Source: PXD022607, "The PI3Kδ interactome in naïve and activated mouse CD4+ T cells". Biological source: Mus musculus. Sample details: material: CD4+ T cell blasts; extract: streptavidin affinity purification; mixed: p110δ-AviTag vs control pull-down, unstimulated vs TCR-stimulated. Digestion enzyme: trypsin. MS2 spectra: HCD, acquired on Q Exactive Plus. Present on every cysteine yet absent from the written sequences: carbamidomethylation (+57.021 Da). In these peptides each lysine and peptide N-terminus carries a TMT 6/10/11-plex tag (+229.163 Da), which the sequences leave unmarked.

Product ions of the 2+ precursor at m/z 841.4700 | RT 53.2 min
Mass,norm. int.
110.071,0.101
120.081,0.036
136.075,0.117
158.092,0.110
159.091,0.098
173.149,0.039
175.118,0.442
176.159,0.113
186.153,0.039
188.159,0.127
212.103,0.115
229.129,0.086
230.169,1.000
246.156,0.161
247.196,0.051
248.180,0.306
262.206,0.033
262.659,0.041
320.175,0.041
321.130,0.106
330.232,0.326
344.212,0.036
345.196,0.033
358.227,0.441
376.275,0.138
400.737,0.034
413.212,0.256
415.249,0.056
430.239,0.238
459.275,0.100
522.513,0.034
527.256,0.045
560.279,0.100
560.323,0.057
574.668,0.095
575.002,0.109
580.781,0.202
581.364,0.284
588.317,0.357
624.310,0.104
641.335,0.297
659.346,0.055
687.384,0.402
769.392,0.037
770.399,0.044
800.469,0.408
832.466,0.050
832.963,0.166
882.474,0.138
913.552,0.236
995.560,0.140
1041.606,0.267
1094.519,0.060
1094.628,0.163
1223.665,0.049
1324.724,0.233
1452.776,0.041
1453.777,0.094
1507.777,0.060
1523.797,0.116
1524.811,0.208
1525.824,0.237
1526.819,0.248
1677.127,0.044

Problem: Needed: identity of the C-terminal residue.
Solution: Arginine (R).

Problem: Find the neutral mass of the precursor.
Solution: The expression (m/z − 1.00728) × 2 evaluates to 1680.925 Da.

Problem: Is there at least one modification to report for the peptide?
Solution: No modifications to list.

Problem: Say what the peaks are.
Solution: 175.118: y1 +R, 246.156: y2 +A, 430.239: y4 +PS, 641.335: y6 +PN, 769.392: y7 +Q, 882.474: y8 +L, 995.560: y9 +L, 1094.628: y10 +V, 1223.665: y11 +E, 1324.724: y12 +T, 358.227: b1 +Q, 459.275: b2 +T, 588.317: b3 +E, 687.384: b4 +V, 800.469: b5 +L, 913.552: b6 +L, 1041.606: b7 +Q, 158.092: y1-NH3, 229.129: y2-NH3, 413.212: y4-NH3, 527.256: y5-NH3, 624.310: y6-NH3, 330.232: a1, 560.323: a3, 832.466: precursor-H2O++, 832.963: precursor-NH3++, 212.103: int PN, 230.169: intact tag

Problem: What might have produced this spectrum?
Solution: QTEVLLQPNPSAR
ID confidence: 99%